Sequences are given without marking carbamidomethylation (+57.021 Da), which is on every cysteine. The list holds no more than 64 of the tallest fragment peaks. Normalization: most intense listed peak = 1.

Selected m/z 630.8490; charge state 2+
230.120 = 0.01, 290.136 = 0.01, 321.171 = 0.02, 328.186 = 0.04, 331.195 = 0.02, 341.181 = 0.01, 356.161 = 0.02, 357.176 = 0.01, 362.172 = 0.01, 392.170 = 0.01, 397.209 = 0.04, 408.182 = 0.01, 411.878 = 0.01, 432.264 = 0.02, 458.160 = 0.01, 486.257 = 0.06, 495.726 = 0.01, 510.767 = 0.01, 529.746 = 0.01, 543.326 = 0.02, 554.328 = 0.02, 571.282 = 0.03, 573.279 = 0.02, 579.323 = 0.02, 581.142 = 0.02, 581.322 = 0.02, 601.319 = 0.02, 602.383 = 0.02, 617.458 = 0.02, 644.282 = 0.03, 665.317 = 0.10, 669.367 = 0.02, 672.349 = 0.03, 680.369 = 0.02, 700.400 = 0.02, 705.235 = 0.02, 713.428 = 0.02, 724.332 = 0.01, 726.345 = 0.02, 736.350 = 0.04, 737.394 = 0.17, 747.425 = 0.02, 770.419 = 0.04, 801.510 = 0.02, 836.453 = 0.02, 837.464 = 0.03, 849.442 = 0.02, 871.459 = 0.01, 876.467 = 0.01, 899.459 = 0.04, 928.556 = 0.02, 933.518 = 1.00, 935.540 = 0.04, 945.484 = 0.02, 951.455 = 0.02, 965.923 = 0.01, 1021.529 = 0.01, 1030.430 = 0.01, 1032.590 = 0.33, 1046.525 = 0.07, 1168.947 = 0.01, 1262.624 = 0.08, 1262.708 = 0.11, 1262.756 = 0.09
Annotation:
680.37	y5
737.39	y6
836.45	y7
933.52	y8
1032.59	y9
328.19	b3
581.32	b6
341.18	internal PVGS
Peptide call: VEVPVGSFK[+86.0368]GR (probable)
Formula: C57H93N15O17
Calculated monoisotopic mass: 1259.6874 Da
Error: -3.1 ppm
Cleavages seen: 5 of 10
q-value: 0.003
Source protein: Plectin (Plec, Q9QXS1)
Protein's organism: Mus musculus
Precursor neutral mass: 1259.683 Da
Order not fixed by the main ion series: V1-E2, S7-R11

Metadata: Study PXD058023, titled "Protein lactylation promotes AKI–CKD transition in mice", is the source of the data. The sample is from Mus musculus. Sample details: material: kidney. Proteins were digested with trypsin. Spectrometer: timsTOF Pro. Fragment peaks have been charge-reduced to 1+ wherever their charge could be determined.